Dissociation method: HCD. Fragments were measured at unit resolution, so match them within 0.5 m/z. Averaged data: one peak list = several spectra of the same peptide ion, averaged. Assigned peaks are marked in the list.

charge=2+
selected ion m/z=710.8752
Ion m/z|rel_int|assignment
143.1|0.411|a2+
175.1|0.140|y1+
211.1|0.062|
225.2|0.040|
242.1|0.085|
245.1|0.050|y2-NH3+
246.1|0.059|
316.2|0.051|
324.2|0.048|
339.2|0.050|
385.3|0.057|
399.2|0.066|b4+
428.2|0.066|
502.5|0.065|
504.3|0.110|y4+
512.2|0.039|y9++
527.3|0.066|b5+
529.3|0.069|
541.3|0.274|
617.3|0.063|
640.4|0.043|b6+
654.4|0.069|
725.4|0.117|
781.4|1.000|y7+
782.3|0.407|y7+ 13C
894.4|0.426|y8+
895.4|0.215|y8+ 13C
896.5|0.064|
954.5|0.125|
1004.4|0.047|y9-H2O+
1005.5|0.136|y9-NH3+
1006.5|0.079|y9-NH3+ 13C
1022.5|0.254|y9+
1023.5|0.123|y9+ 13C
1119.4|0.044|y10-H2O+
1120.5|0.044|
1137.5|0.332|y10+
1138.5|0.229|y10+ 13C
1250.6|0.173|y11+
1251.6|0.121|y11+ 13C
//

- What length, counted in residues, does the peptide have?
  It contains 13 residues.

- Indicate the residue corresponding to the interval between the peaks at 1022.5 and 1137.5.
  They sit 115.0 apart, and that matches aspartate (D) (residue mass 115.0).

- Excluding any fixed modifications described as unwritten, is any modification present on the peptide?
  No, there is none to report.

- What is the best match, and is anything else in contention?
    AVLDQLGGYLESR (99%)

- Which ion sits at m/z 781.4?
  For m/z 781.4, the assignment is y7+: the last 7 residues (GGYLESR), charge 1+.